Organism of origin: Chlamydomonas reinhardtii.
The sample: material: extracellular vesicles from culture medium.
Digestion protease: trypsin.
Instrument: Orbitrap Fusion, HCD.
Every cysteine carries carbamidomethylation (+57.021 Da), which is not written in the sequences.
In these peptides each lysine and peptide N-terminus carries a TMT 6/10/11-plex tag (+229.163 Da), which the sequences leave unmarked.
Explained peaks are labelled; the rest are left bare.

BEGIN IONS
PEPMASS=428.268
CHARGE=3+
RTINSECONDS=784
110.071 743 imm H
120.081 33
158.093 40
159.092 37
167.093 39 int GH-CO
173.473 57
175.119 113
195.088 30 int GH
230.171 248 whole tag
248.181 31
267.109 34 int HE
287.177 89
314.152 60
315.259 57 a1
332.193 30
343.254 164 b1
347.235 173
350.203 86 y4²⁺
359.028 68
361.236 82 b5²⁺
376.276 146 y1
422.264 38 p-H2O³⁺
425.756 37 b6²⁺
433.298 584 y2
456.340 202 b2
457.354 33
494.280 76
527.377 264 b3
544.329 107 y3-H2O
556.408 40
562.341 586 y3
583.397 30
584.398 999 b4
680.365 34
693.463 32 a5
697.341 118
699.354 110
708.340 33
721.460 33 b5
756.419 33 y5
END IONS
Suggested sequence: LLAGHEGK
Probability: 0.99
Mods: only the fixed ones
Molecular formula: C52[13C]8H101N13[15N]2O15
Calculated monoisotopic mass: 1281.7811 Da
Explained intensity: 79%
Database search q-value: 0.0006
Protein: Uncharacterized protein (CHLRE_16g662800v5, A0A2K3CTM4)
Position in protein: 375-382
Species: Chlamydomonas reinhardtii
Observed mass: 1281.782 Da
Order not shown by the fragments: none